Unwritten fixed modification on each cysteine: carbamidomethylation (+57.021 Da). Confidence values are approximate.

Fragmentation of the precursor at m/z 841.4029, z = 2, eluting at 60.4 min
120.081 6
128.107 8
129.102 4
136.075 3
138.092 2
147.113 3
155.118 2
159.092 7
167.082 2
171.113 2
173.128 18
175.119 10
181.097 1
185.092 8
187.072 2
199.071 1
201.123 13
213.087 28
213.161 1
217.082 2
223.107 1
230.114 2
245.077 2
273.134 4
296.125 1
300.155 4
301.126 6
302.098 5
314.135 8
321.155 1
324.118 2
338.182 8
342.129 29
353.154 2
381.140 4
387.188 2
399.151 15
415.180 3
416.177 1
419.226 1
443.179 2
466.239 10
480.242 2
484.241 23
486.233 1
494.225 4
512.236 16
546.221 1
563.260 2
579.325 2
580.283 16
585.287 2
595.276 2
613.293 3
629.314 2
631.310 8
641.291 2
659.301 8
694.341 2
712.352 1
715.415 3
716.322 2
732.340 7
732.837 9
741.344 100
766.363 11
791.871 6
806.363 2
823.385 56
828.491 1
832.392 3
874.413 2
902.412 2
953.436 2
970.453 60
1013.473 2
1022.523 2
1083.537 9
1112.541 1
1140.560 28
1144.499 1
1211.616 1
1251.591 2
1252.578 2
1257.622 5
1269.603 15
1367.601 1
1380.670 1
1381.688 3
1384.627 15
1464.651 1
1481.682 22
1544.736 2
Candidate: VTPDEGLFGWNQYR (prob. 99%)
Formula: C77H108N20O23; Explained intensity: 82%; Backbone bonds with an ion: 13 of 13; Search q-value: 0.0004; Taxon: Psylliodes chrysocephalus; Order taken from the database: none
Explained peaks: 120.081 (imm F); 136.075 (imm Y); 159.092 (imm W); 171.113 (internal-GL); 173.128 (a2); 175.119 (y1); 185.092 (internal-PD-CO); 187.072 (internal-EG); 201.123 (b2); 213.087 (internal-PD); 217.082 (internal-DE-CO); 245.077 (internal-DE); 296.125 (internal-TPD-H2O); 300.155 (internal-EGL); 302.098 (internal-DEG); 314.135 (internal-TPD); 321.155 (y2-NH3); 324.118 (internal-PDE-H2O); 338.182 (y2); 342.129 (internal-PDE); 399.151 (internal-PDEG); 415.180 (internal-DEGL); 443.179 (internal-TPDE); 466.239 (y3); 512.236 (internal-PDEGL); 563.260 (y4-NH3); 580.283 (y4); 659.301 (internal-PDEGLF); 694.341 (b7-H2O); 712.352 (b7); 732.340 (y12-H2O 2+); 732.837 (y12-NH3 2+); 741.344 (y12 2+); 766.363 (y5); 791.871 (y13 2+); 806.363 (y6-NH3); 823.385 (y6); 832.392 (prec-H2O 2+); 970.453 (y7); 1083.537 (y8); 1140.560 (y9); 1251.591 (y10-H2O); 1252.578 (y10-NH3); 1269.603 (y10); 1367.601 (y11-NH3); 1384.627 (y11); 1464.651 (y12-NH3); 1481.682 (y12)

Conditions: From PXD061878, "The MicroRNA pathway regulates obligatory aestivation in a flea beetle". organism=Psylliodes chrysocephalus. Recorded for this sample: material: whole body, adult females (pool of 4). Protease used: trypsin. Instrument used: Q Exactive. Fragmentation used: HCD.